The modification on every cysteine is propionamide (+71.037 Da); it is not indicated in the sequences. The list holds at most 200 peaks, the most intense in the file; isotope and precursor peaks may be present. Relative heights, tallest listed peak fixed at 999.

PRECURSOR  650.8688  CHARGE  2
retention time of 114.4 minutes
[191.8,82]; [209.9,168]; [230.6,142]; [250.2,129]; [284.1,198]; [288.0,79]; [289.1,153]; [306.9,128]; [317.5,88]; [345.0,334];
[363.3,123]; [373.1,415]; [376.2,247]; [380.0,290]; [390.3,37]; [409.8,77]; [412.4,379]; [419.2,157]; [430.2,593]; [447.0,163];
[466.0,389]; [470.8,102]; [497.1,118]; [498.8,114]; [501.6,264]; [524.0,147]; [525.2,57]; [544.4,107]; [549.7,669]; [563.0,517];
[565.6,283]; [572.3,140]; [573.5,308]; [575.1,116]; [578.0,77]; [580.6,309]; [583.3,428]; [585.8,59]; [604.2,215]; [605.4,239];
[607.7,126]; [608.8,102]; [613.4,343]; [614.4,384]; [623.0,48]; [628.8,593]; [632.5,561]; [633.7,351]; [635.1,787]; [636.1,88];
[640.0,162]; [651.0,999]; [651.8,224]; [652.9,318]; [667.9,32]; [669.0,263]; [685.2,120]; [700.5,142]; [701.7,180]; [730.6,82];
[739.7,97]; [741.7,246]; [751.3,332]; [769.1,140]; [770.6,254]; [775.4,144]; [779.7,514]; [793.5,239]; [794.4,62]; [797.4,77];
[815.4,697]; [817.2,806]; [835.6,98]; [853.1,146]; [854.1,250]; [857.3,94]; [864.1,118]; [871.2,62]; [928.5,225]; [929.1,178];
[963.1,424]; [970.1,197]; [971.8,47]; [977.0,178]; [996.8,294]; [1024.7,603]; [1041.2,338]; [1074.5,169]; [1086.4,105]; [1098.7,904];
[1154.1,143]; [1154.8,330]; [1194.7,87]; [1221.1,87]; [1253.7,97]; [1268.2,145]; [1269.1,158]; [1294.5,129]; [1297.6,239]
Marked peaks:
* 1098.7 = y11
* 815.4 = y8
* 549.7 = y11^2
* 430.2 = y4
* 373.1 = b4 or y3
* 928.5 = y9 or b10
* 572.3 = y6
* 871.2 = b9
Candidate: AMGILNEAAGLIK
Confidence in the match: firm, 99%
Also possible: -
Chemical formula: C57H101N15O17S
Mass error: +0.8 ppm
Backbone bonds with an ion: 4 of 12
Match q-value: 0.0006
Source protein: OmpA family protein (Defa_02150, A0ABQ0E4T6)
Position in protein: 242-254
Neutral mass: 1299.723 Da

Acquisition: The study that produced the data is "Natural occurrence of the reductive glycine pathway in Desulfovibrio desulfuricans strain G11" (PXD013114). The sample derives from Desulfovibrio falkowii. Experimental condition: strain: G11 (DSM 7057); material: cells; medium: heterotrophic (acetate/H2/CO2/sulphate); time: late exponential phase. Digestion was done with trypsin. The fragmentation method was CID, and the measurements were made on LTQ Orbitrap. Low-resolution MS/MS; allow 0.5 m/z on fragment masses.